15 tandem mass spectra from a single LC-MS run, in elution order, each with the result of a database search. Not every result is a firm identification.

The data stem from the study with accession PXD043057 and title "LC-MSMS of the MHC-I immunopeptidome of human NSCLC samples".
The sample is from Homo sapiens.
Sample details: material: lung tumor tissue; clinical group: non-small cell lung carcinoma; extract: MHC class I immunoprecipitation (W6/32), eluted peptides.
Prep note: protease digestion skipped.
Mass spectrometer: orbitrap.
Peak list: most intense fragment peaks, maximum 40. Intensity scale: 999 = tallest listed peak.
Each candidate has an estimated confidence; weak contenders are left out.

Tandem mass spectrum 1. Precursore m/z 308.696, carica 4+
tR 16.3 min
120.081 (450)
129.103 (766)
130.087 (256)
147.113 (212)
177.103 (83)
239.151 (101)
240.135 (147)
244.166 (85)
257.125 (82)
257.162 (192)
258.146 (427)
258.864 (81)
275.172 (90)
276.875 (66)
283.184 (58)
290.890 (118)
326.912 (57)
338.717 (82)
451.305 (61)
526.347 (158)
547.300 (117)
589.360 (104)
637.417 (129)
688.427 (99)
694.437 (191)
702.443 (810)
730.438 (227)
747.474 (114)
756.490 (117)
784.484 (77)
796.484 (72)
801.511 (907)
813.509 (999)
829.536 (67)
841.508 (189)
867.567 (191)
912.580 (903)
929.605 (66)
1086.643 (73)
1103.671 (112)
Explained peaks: 147.113 -> y1 +K, 275.172 -> y2 +Q, 1103.671 -> y9, 526.347 -> b4, 129.103 -> y1-18, 130.087 -> y1-17, 257.162 -> y2-18, 258.146 -> y2-17, 1086.643 -> y9-17, 637.417 -> b5-17, 694.437 -> b6-17, 841.508 -> b7-17, 120.081 -> imm(F)
Best candidate: KIRQKGFVQK
Estimated probability: 90%
Chemical formula: C56H98N18O13 | Calculated monoisotopic mass: 1230.7561 Da | Backbone bonds with an ion: 4 of 9 | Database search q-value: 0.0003

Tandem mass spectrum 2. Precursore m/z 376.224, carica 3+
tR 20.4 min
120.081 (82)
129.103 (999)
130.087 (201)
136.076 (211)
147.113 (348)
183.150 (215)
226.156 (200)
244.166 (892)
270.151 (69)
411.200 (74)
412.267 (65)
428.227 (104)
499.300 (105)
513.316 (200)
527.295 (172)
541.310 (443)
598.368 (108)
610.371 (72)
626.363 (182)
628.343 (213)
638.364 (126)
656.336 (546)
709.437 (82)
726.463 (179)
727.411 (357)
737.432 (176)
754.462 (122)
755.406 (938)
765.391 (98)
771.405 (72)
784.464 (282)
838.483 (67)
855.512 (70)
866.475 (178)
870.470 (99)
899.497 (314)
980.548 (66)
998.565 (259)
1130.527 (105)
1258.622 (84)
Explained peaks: 147.113 -> y1 +K, 244.166 -> y2 +P, 784.464 -> y7, 899.497 -> y8 +D, 998.565 -> y9 +V, 754.462 -> b7, 980.548 -> b9 +EP, 129.103 -> y1-18, 130.087 -> y1-17, 226.156 -> y2-18, 709.437 -> y6-18, 270.151 -> b5-17^2, 638.364 -> b6-17, 737.432 -> b7-17, 866.475 -> b8-17, 726.463 -> a7, 412.267 -> internal GRVV, 428.227 -> internal VDGR
Best candidate: KVDGRVVEPK
Estimated probability: 99%
Chemical formula: C49H87N15O15 | Calculated monoisotopic mass: 1125.6506 Da | Backbone bonds with an ion: 6 of 9 | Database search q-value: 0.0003

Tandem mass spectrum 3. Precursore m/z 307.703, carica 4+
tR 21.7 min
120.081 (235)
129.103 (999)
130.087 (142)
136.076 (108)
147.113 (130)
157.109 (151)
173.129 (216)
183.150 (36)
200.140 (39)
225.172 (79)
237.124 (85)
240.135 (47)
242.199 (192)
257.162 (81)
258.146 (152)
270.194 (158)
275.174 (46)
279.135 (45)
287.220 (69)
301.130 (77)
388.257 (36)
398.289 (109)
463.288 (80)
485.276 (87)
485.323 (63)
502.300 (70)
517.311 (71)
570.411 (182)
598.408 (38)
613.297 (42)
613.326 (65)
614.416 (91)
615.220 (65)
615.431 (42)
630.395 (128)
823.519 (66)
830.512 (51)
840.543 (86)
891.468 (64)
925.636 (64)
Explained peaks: 147.113 -> y1 +K, 275.174 -> y2 +Q, 388.257 -> y3 +I, 502.300 -> y4 +N, 630.395 -> y5 +K, 830.512 -> y7 +SI, 270.194 -> b2 +RL, 398.289 -> b3 +K, 485.323 -> b4 +S, 598.408 -> b5 +I, 200.140 -> b5^3, 840.543 -> b7 +KN, 129.103 -> y1-18, 130.087 -> y1-17, 257.162 -> y2-18, 258.146 -> y2-17, 485.276 -> y4-17, 823.519 -> b7-17, 242.199 -> a2, 570.411 -> a5
Best candidate: RLKSIKNIQK
Estimated probability: 99%
Chemical formula: C54H102N18O14 | Calculated monoisotopic mass: 1226.7823 Da | Backbone bonds with an ion: 8 of 9 | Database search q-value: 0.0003

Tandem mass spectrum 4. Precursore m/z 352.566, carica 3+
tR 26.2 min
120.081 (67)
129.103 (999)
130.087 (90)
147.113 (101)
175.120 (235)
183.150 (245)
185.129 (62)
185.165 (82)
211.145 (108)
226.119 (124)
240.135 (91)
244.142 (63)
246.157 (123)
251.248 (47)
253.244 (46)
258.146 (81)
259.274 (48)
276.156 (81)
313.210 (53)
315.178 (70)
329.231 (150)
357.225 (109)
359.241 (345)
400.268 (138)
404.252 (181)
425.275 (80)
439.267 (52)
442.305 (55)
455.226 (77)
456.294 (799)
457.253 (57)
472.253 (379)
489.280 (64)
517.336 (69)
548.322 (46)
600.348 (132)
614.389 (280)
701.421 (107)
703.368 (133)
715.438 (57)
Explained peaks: 147.113 -> y1 +K, 276.156 -> y2 +E, 404.252 -> y3 +K, 517.336 -> y4 +I, 614.389 -> y5 +P, 715.438 -> y6 +T, 442.305 -> b4, 129.103 -> y1-18, 130.087 -> y1-17, 258.146 -> y2-18, 211.145 -> b2-17, 425.275 -> b4-17
Best candidate: KVLTPIKEK
Estimated probability: 99%
Chemical formula: C49H90N12O13 | Calculated monoisotopic mass: 1054.6750 Da | Backbone bonds with an ion: 6 of 8 | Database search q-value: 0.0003

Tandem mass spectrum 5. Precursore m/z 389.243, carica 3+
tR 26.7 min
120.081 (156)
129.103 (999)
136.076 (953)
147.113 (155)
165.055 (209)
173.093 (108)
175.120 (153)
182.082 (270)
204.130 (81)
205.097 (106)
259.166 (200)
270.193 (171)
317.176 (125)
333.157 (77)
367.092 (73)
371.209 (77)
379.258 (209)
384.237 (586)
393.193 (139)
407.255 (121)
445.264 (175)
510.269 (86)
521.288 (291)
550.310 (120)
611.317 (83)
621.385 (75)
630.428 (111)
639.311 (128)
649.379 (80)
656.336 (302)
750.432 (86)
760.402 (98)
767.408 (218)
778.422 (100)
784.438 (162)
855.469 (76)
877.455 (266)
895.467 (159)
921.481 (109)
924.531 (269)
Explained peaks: 147.113 -> y1 +K, 630.428 -> y5, 270.193 -> b2 +RI, 407.255 -> b3 +H, 204.130 -> b3^2, 750.432 -> b6 +ETL, 129.103 -> y1-18, 379.258 -> a3
Best candidate: RIHETLIRK
Estimated probability: 80%
Next best: RIHELEKIK (5%)

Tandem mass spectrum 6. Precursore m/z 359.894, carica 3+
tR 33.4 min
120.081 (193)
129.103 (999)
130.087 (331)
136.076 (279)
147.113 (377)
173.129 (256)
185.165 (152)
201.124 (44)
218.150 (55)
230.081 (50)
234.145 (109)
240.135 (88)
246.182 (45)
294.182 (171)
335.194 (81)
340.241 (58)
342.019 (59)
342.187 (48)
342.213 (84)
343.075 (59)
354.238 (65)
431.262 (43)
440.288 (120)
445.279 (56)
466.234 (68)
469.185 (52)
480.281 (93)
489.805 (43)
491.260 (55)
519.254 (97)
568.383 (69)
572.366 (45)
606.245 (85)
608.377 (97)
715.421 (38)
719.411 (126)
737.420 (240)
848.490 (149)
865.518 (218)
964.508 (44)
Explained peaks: 147.113 -> y1 +K, 294.182 -> y2 +F, 480.281 -> y4 +SV, 608.377 -> y5 +K, 737.420 -> y6 +E, 865.518 -> y7 +K, 489.805 -> y8^2 +I, 129.103 -> y1-18, 130.087 -> y1-17, 719.411 -> y6-18, 848.490 -> y7-17, 185.165 -> a2, 120.081 -> imm(F)
Best candidate: VIKEKSVFK
Estimated probability: 99%
Chemical formula: C51H88N12O13 | Calculated monoisotopic mass: 1076.6594 Da | Backbone bonds with an ion: 7 of 8 | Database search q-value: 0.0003

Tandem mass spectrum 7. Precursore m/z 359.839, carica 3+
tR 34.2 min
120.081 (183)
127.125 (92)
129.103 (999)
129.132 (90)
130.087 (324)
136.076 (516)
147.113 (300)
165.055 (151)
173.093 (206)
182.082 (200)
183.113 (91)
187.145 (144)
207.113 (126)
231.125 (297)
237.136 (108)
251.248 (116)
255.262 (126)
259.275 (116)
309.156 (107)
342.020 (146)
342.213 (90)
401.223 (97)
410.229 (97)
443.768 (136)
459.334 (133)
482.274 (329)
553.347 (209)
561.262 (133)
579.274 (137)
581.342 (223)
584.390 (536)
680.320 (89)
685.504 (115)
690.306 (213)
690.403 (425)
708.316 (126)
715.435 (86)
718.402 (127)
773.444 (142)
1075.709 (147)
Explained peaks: 182.082 -> y1 +Y, 173.093 -> a2, 136.076 -> imm(Y)
Best candidate: AEEAMKHVY
Estimated probability: 60%

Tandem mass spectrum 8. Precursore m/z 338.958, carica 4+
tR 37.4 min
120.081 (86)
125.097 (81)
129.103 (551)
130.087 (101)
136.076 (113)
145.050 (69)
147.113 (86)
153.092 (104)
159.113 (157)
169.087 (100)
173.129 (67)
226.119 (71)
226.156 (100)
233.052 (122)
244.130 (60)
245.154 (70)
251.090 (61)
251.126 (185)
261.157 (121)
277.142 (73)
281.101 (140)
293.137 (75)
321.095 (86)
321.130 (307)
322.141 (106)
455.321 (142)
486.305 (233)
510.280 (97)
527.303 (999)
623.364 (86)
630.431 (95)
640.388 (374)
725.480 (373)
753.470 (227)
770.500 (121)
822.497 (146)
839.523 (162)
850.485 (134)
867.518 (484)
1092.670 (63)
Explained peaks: 147.113 -> y1 +K, 261.157 -> y2 +N, 486.305 -> y4 +PK, 527.303 -> b4, 640.388 -> b5 +L, 753.470 -> b6 +L, 867.518 -> b7 +N, 1092.670 -> b9 +PK, 129.103 -> y1-18, 130.087 -> y1-17, 244.130 -> y2-17, 510.280 -> b4-17, 623.364 -> b5-17, 850.485 -> b7-17, 725.480 -> a6, 839.523 -> a7, 226.156 -> internal PK
Best candidate: RVRDLLNPKNK
Estimated probability: 99%
Chemical formula: C58H105N21O16 | Calculated monoisotopic mass: 1351.8048 Da | Backbone bonds with an ion: 6 of 10 | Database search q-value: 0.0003

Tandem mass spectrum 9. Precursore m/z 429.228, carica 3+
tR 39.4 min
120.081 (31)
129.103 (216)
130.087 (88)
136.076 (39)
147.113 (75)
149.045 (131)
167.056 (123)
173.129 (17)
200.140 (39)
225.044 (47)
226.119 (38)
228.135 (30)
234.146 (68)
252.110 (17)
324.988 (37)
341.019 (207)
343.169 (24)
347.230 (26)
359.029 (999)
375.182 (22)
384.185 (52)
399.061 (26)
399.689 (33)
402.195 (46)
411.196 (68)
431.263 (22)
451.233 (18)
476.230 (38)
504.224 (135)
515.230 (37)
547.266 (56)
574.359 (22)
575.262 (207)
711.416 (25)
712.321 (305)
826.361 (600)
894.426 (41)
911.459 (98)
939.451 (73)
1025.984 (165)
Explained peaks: 147.113 -> y1 +K, 234.146 -> y2 +S, 347.230 -> y3 +L, 574.359 -> y5 +NI, 711.416 -> y6 +H, 375.182 -> b3 +RSM, 504.224 -> b4 +E, 575.262 -> b5 +A, 712.321 -> b6 +H, 826.361 -> b7 +N, 939.451 -> b8 +I, 129.103 -> y1-18, 130.087 -> y1-17, 476.230 -> a4, 547.266 -> a5, 911.459 -> a8
Best candidate: RSMEAHNILSK
Estimated probability: 99%
Chemical formula: C53H92N18O17S | Calculated monoisotopic mass: 1284.6609 Da | Backbone bonds with an ion: 8 of 10 | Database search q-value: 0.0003

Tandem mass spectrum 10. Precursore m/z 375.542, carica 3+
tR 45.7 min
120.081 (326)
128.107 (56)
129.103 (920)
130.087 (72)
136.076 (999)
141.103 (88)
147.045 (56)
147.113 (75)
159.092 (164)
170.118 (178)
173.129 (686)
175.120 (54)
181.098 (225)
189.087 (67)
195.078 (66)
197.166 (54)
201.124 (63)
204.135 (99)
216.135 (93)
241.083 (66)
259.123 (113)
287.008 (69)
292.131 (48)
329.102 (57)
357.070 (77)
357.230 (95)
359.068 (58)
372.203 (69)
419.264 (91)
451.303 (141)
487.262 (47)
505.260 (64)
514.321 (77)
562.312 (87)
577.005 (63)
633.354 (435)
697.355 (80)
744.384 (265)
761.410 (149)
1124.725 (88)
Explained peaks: 147.113 -> y1 +K, 204.135 -> y2 +G, 419.264 -> y4 +SK, 697.355 -> y6 +DY, 129.103 -> y1-18, 130.087 -> y1-17, 136.076 -> imm(Y), 159.092 -> imm(W)
Best candidate: KLWDYSKGK
Estimated probability: 99%
Chemical formula: C53H81N13O14 | Calculated monoisotopic mass: 1123.6026 Da | Backbone bonds with an ion: 4 of 8 | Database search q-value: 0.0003

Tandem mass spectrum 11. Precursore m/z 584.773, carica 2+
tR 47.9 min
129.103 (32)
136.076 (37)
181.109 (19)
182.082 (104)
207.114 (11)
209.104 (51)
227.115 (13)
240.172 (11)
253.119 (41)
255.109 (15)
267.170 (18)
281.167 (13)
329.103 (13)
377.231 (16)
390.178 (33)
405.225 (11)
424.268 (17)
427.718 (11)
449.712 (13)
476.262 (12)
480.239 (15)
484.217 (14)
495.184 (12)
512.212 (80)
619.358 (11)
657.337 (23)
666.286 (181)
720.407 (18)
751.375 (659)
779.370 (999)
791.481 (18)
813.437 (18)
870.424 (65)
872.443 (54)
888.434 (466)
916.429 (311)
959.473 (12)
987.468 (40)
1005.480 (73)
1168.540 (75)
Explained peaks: 182.082 -> y1 +Y, 253.119 -> y2 +A, 390.178 -> y3 +H, 657.337 -> y6 +PGL, 813.437 -> y7 +R, 512.212 -> b4, 666.286 -> b6 +PG, 779.370 -> b7 +L, 916.429 -> b8 +H, 987.468 -> b9 +A, 495.184 -> b4-17, 449.712 -> b8-18^2, 484.217 -> a4, 751.375 -> a7, 888.434 -> a8, 959.473 -> a9, 1168.540 -> prec, 181.109 -> internal HA-28, 209.104 -> internal HA, 405.225 -> internal PGLH, 424.268 -> internal RPGL, 476.262 -> internal PGLHA, 136.076 -> imm(Y)
Best candidate: [Gln->pyro-Glu]-QEDRPGLHAY
Estimated probability: 99%
Chemical formula: C51H73N15O17 | Calculated monoisotopic mass: 1167.5309 Da | Backbone bonds with an ion: 6 of 9 | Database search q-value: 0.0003

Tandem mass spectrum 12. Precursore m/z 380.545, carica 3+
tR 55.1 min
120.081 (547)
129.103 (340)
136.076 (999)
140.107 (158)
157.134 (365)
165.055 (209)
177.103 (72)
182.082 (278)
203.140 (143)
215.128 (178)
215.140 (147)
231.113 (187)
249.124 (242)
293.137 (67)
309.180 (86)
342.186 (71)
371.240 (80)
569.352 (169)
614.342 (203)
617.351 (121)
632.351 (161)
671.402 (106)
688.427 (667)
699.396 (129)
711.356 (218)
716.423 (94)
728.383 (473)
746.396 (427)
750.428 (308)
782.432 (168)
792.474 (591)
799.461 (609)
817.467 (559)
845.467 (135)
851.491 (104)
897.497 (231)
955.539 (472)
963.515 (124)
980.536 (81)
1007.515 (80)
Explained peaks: 182.082 -> y1 +Y, 750.428 -> y6, 897.497 -> y7 +F, 617.351 -> b5, 215.140 -> a2, 120.081 -> imm(F), 136.076 -> imm(Y)
Best candidate: IEFARKNVY
Estimated probability: 99%
Chemical formula: C53H82N14O14 | Calculated monoisotopic mass: 1138.6135 Da | Backbone bonds with an ion: 4 of 8 | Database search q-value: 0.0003

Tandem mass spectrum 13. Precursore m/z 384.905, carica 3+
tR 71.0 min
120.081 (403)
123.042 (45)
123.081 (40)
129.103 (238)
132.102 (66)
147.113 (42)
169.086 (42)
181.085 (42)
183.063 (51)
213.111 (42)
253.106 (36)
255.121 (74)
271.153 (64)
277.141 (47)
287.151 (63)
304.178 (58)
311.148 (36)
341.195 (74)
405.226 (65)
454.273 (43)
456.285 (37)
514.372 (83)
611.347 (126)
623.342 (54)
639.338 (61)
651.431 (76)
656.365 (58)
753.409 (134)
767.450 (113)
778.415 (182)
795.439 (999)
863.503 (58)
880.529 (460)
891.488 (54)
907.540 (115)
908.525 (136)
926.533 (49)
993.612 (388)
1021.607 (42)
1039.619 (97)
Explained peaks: 132.102 -> y1 +L, 514.372 -> y4 +RII, 651.431 -> y5 +H, 304.178 -> b2 +FR, 405.226 -> b3 +T, 639.338 -> b5 +PH, 795.439 -> b6 +R, 908.525 -> b7 +I, 1021.607 -> b8 +I, 287.151 -> b2-17, 778.415 -> b6-17, 611.347 -> a5, 767.450 -> a6, 880.529 -> a7, 993.612 -> a8, 120.081 -> imm(F)
Best candidate: FRTPHRIIL
Estimated probability: 99%
Chemical formula: C54H89N17O11 | Calculated monoisotopic mass: 1151.6927 Da | Backbone bonds with an ion: 7 of 8 | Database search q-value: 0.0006

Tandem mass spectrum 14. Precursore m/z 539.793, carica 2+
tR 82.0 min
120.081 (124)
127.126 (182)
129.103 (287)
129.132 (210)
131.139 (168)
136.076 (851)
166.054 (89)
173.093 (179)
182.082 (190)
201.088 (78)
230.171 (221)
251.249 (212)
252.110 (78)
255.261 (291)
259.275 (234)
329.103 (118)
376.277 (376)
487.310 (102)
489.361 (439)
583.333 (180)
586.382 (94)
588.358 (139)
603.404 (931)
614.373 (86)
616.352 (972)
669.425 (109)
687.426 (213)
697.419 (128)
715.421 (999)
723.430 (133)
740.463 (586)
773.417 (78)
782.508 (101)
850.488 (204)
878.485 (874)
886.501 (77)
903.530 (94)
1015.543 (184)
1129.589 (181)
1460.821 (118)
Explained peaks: 182.082 -> y1 +Y, 878.485 -> y7, 201.088 -> b2 +AE, 173.093 -> a2, 136.076 -> imm(Y)
Best candidate: AEDVKLQLY
Estimated probability: 80%

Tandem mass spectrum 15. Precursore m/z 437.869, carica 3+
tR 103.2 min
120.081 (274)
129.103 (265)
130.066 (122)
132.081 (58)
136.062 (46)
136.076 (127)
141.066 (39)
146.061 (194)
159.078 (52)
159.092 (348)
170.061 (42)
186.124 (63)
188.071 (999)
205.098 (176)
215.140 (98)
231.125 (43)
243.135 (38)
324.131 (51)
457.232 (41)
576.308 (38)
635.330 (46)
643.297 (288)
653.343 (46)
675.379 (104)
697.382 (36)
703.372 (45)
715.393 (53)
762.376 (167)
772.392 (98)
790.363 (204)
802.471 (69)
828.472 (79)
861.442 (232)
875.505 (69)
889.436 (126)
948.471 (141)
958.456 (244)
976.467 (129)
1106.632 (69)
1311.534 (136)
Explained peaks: 205.098 -> y1 +W, 324.131 -> b3 +GEH, 643.297 -> b5 +YR, 790.363 -> b6 +F, 889.436 -> b7 +V, 976.467 -> b8 +S, 958.456 -> b8-18, 159.078 -> a2, 762.376 -> a6, 861.442 -> a7, 948.471 -> a8, 457.232 -> internal HYR, 120.081 -> imm(F), 136.076 -> imm(Y), 159.092 -> imm(W)
Best candidate: GEHYRFVSMW
Estimated probability: 99%
Chemical formula: C61H82N16O15S | Calculated monoisotopic mass: 1310.5866 Da | Backbone bonds with an ion: 6 of 9 | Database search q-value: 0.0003